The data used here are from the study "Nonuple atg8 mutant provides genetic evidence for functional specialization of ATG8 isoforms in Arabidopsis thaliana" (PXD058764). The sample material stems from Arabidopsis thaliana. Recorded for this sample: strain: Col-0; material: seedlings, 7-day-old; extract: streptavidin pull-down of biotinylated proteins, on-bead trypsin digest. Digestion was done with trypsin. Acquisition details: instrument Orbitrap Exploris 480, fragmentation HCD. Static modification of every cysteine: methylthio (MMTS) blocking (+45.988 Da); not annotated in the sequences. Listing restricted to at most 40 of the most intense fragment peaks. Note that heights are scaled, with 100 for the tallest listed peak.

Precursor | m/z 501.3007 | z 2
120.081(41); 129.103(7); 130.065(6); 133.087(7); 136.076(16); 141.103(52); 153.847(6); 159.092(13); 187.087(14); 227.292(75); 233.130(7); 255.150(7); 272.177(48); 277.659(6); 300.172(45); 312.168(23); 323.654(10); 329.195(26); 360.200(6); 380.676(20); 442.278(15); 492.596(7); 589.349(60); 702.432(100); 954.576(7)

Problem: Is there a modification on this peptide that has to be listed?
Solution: Nope.

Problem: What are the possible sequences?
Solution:
- LWLFLPGR (secure)

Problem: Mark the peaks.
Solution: 120.081 = immonium F, 159.092 = immonium W, 272.177 = a2+, 300.172 = b2+, 312.168 = y3-NH3+, 329.195 = y3+, 442.278 = y4+, 589.349 = y5+, 702.432 = y6+